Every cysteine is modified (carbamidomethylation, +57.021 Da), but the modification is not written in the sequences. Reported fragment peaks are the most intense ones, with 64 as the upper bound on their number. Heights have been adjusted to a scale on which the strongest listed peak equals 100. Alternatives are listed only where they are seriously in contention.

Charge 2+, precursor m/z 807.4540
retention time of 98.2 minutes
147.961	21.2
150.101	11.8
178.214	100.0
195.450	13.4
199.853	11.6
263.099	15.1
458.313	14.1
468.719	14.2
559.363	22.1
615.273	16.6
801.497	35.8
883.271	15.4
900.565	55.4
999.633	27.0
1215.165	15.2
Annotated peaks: 458.313 [y4], 559.363 [y5], 801.497 [y6], 900.565 [y7], 999.633 [y8], 615.273 [b5]
Best hit: [-17.0265]-QLFDQVVK[+114.0429]TIGLR
Est. probability: 90%
Modified residues: cyclisation to pyroglutamate on the N-terminus and a diglycine remnant of ubiquitin on K8; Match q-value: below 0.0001; Neutral mass: 1612.893 Da; Order not fixed by the main ion series: Q1-Q5, I10-R13

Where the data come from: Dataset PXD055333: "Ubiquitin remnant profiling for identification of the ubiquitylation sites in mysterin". The specimen is from Homo sapiens. Experimental condition: strain: HEK293T; material: cells; genotype: mysterin RZ finger mutant (H4509A) overexpression; extract: K-ε-GG ubiquitin remnant peptide enrichment. Peptides were produced with trypsin as the protease. Instrument: Orbitrap Fusion Lumos, HCD.